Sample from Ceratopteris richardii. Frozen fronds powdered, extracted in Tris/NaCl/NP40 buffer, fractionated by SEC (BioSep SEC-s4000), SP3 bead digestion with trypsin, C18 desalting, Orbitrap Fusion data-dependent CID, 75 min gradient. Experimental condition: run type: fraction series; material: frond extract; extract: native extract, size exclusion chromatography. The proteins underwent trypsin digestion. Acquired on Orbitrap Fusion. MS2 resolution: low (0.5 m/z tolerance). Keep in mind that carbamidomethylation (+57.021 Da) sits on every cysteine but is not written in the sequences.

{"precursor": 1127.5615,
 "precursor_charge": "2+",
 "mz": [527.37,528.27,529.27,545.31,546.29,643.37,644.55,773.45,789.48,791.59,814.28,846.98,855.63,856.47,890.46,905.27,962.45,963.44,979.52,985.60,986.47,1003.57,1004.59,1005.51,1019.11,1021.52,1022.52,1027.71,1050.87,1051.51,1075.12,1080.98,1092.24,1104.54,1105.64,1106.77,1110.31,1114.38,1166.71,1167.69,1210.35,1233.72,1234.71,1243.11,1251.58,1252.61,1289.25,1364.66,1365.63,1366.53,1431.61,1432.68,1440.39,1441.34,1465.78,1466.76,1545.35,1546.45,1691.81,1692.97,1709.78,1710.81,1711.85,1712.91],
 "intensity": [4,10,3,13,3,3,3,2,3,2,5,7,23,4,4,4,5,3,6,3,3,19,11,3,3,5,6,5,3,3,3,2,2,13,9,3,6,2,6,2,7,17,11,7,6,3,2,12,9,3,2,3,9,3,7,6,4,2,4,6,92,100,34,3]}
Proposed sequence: SLMNVPFTMETPDLEAAFLK
Conf.: secure, 99%
Other possibilities: none
Molecular formula: C102H160N22O31S2
Theoretical neutral mass: 2253.1061 Da
Cleavages seen: 8 of 19
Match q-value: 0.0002
Protein: phosphoserine transaminase (KP509_36G002500, A0A8T2Q984)
Protein positions: 369-388
Measured neutral mass: 2253.108 Da
Peak labels: 791.59 is y7, 1003.57 is y9 +PD, 1104.54 is y10 +T, 1233.72 is y11 +E, 1364.66 is y12 +M, 1465.78 is y13 +T, 1709.78 is y15 +PF, 855.63 is y15²⁺, 1027.71 is y18²⁺ +MNV, 545.31 is b5, 789.48 is b7 +PF, 890.46 is b8 +T, 1021.52 is b9 +M, 1251.58 is b11 +ET, 773.45 is y7-H2O, 985.60 is y9-H2O, 986.47 is y9-NH3, 1691.81 is y15-H2O, 527.37 is b5-H2O, 528.27 is b5-NH3, 529.27 is b5-NH3+i, 546.29 is b5+i, 1004.59 is y9+i, 1105.64 is y10+i, 1234.71 is y11+i, 1252.61 is b11+i, 1365.63 is y12+i, 1466.76 is y13+i, 1710.81 is y15+i